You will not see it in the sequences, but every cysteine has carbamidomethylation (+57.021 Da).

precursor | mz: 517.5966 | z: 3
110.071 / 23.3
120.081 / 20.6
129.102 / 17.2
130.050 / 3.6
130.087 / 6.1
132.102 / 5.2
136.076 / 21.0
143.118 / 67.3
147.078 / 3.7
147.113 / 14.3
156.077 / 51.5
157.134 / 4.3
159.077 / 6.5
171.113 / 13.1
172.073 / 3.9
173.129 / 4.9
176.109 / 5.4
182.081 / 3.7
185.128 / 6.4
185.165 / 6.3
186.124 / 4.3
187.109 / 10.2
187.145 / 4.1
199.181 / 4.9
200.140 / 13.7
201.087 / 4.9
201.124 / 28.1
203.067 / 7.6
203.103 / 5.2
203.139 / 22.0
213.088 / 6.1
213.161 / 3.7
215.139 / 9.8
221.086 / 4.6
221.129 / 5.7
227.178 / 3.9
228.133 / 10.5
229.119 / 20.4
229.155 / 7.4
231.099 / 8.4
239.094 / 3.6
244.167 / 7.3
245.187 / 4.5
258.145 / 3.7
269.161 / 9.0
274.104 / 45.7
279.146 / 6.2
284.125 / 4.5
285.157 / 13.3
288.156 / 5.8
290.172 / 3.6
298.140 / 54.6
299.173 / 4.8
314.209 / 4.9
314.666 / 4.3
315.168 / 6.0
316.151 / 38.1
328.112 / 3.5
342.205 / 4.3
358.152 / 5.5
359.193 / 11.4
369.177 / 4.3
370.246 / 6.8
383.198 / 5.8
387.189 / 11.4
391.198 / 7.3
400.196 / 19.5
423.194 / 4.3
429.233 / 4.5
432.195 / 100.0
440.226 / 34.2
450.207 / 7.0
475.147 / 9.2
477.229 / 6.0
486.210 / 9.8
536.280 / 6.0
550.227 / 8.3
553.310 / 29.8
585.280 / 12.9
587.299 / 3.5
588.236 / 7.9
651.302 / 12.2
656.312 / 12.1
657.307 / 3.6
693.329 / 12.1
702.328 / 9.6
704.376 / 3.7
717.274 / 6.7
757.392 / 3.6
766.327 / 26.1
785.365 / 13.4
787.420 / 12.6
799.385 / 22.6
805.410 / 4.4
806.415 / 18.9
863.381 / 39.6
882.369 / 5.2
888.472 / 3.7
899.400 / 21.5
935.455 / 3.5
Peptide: YGHQVAENVLGNIH
Match confidence: very strong
Modified residues: none
Theoretical neutral mass: 1549.7637 Da
Mass error: +2.7 ppm
Protein's organism: Danio rerio
Measured neutral mass: 1549.768 Da
Order taken from the database: Y1-H3, G11-N12
Annotated peaks:
110.07: Imm-H
136.08: Imm-Y
156.08: y1
269.16: y2
285.16: LGN internal
299.17: QVA internal
358.15: b3
423.19: y4-NH3
440.23: y4
450.21: b8(2+)
486.21: b4
536.28: y5-NH3
553.31: y5
585.28: b5
656.31: b6
785.37: b7
882.37: b8-NH3
899.40: b8

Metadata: Sample: Danio rerio. Conditions of this sample: material: gut; genotype: wild type. Proteins were subjected to digestion with trypsin. Tandem mass spectra were obtained on Orbitrap Exploris 480 by means of HCD fragmentation.